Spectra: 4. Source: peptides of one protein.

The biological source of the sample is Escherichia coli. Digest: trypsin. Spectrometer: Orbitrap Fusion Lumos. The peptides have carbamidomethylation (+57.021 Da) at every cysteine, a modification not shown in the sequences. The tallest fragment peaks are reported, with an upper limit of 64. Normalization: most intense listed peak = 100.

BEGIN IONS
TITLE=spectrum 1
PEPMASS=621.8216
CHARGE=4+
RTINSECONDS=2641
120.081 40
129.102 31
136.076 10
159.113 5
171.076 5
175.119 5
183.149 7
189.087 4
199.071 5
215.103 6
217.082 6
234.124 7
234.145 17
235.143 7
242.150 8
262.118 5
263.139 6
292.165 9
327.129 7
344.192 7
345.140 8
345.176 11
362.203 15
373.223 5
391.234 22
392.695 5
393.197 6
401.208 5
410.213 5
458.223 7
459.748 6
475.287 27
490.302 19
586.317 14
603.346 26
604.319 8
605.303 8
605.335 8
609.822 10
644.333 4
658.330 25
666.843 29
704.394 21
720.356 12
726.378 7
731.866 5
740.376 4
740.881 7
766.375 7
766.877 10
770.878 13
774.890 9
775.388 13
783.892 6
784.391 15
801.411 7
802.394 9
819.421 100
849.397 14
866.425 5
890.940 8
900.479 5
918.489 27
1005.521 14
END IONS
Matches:
1. KYVVDDEKLQNFSVDTQLQSK	very high, 99%
Annotation: [(120.081, "Imm-F"), (129.102, "y(1)-H2O"), (136.076, "Imm-Y"), (189.087, "int(DT-CO)"), (199.071, "int(DT-H2O)"), (215.103, "int(VD)"), (217.082, "int(DT)"), (234.124, "int(NF-CO)"), (234.145, "y(2)"), (235.143, "int(YV-CO)"), (242.150, "int(LQ)"), (262.118, "int(NF)"), (263.139, "int(YV)"), (292.165, "b(2)"), (327.129, "int(DTQ-H2O)"), (344.192, "y(3)-H2O"), (345.140, "int(DTQ)"), (345.176, "y(3)-NH3"), (362.203, "y(3)"), (373.223, "b(3)-H2O"), (391.234, "b(3)"), (401.208, "y(7)-H2O 2+"), (410.213, "y(7) 2+"), (458.223, "int(DTQL)"), (459.748, "y(8) 2+"), (475.287, "y(4)"), (490.302, "b(4)"), (586.317, "y(5)-NH3"), (603.346, "y(5)"), (605.335, "b(5)"), (609.822, "b(10) 2+"), (658.330, "b(11)-NH3 2+"), (666.843, "b(11) 2+"), (704.394, "y(6)"), (720.356, "b(6)"), (731.866, "b(12)-NH3 2+"), (740.376, "b(12) 2+"), (740.881, "b(12) 2+ isotope"), (774.890, "b(13)-H2O 2+"), (775.388, "b(13)-H2O 2+ isotope"), (783.892, "b(13) 2+"), (801.411, "y(7)-H2O"), (802.394, "y(7)-NH3"), (819.421, "y(7)"), (849.397, "b(7)"), (890.940, "b(15) 2+"), (900.479, "y(8)-H2O"), (918.489, "y(8)"), (1005.521, "y(9)")]

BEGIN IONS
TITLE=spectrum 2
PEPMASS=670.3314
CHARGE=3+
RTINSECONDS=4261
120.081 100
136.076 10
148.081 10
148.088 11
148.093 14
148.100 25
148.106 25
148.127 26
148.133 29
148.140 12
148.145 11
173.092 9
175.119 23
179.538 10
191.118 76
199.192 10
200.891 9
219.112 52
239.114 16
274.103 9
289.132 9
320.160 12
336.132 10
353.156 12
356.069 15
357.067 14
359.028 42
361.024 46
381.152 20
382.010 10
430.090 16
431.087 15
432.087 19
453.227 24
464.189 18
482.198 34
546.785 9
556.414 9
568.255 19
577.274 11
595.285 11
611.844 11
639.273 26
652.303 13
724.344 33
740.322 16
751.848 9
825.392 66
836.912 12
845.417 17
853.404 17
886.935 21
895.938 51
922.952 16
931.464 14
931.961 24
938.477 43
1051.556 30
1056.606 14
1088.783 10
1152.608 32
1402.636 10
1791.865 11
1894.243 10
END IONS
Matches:
1. FATGDIDHTLLTGVDFMR	very high, 99%
Annotation: [(120.081, "Imm-F"), (173.092, "int(AT)"), (175.119, "y(1)"), (191.118, "a(2)"), (219.112, "b(2)"), (239.114, "int(HT)"), (274.103, "int(TGD)"), (289.132, "y(2)-NH3"), (320.160, "b(3)"), (453.227, "y(3)"), (568.255, "y(4)"), (724.344, "y(6)"), (825.392, "y(7)"), (845.417, "y(15) 2+"), (886.935, "y(16)-H2O 2+"), (895.938, "y(16) 2+"), (922.952, "y(17)-NH3 2+"), (931.464, "y(17) 2+"), (931.961, "y(17) 2+ isotope"), (938.477, "y(8)"), (1051.556, "y(9)"), (1152.608, "y(10)")]

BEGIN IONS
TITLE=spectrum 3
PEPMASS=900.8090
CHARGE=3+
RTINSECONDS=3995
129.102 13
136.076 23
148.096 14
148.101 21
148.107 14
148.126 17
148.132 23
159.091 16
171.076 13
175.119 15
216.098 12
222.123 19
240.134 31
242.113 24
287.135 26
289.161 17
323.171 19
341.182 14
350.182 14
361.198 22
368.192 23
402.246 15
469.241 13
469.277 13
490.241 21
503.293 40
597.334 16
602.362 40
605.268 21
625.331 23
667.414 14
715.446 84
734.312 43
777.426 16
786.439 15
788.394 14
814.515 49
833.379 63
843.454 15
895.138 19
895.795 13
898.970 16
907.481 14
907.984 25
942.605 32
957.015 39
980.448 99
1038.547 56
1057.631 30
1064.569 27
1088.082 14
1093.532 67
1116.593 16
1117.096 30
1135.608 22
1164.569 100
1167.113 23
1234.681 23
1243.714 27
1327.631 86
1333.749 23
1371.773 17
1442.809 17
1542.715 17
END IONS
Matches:
1. (-17.03)-QKQTGVYVQDQAQWDKVLVTLGGR	very high, 99%
Annotation: [(136.076, "Imm-Y"), (159.091, "Imm-W"), (175.119, "y(1)"), (222.123, "b(2)-H2O"), (240.134, "b(2)"), (287.135, "int(QTG)"), (289.161, "y(3)"), (350.182, "b(3)-H2O"), (368.192, "b(3)"), (402.246, "y(4)"), (469.241, "b(4)"), (503.293, "y(5)"), (597.334, "a(6)"), (602.362, "y(6)"), (625.331, "b(6)"), (715.446, "y(7)"), (777.426, "y(14)-NH3 2+"), (788.394, "b(7)"), (814.515, "y(8)"), (843.454, "y(15) 2+"), (895.138, "p-NH3 3+"), (898.970, "y(16)-NH3 2+"), (907.481, "y(16) 2+"), (907.984, "y(16) 2+ isotope"), (942.605, "y(9)"), (957.015, "y(17) 2+"), (1038.547, "y(18) 2+"), (1057.631, "y(10)"), (1088.082, "y(19) 2+"), (1116.593, "y(20) 2+"), (1117.096, "y(20) 2+ isotope"), (1167.113, "y(21) 2+"), (1243.714, "y(11)"), (1371.773, "y(12)"), (1442.809, "y(13)")]

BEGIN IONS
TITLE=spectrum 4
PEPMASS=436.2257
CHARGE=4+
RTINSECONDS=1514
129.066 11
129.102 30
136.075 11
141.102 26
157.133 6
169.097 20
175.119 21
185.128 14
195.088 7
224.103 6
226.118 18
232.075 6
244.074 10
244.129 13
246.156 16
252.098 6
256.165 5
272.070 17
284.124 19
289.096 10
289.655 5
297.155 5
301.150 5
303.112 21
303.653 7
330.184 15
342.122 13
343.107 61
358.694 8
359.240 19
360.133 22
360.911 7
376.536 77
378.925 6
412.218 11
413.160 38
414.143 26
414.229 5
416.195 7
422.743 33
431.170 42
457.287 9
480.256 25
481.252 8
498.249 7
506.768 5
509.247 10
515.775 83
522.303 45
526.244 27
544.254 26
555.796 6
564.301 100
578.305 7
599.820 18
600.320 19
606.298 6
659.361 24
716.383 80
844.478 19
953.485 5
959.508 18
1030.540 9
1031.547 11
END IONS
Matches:
1. QCAALAPADKGHYLAR	very high, 99%
Annotation: [(136.075, "Imm-Y"), (141.102, "int(AP-CO)"), (157.133, "int(AL-CO)"), (169.097, "int(AP)"), (175.119, "y(1)"), (185.128, "int(AL)"), (195.088, "int(GH)"), (232.075, "int(CA)"), (244.129, "int(DK)"), (246.156, "y(2)"), (256.165, "int(AAL)"), (272.070, "b(2)-NH3"), (284.124, "int(PAD)"), (289.096, "b(2)"), (301.150, "int(DKG)"), (303.112, "int(CAA)"), (330.184, "y(5) 2+"), (342.122, "b(3)-H2O"), (343.107, "b(3)-NH3"), (358.694, "y(6) 2+"), (359.240, "y(3)"), (360.133, "b(3)"), (376.536, "y(10) 3+"), (412.218, "int(PADK)"), (413.160, "b(4)-H2O"), (414.143, "b(4)-NH3"), (414.229, "y(7)-NH3 2+"), (416.195, "int(CAAL)"), (422.743, "y(7) 2+"), (431.170, "b(4)"), (480.256, "y(8) 2+"), (506.768, "y(9)-H2O 2+"), (515.775, "y(9) 2+"), (522.303, "y(4)"), (526.244, "b(5)-H2O"), (544.254, "b(5)"), (564.301, "y(10) 2+"), (599.820, "y(11) 2+"), (600.320, "y(11) 2+ isotope"), (606.298, "int(PADKGH)"), (659.361, "y(5)"), (716.383, "y(6)"), (844.478, "y(7)"), (959.508, "y(8)"), (1030.540, "y(9)"), (1031.547, "y(9) isotope")]

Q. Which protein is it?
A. Ferrichrome outer membrane transporter/phage receptor (fhuA, P06971).

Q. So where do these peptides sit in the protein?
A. QCAALAPADKGHYLAR (361-376), KYVVDDEKLQNFSVDTQLQSK (377-397), FATGDIDHTLLTGVDFMR (398-415), QKQTGVYVQDQAQWDKVLVTLGGR (462-485).

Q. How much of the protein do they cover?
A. Sequence coverage: 79/747 residues, 11%.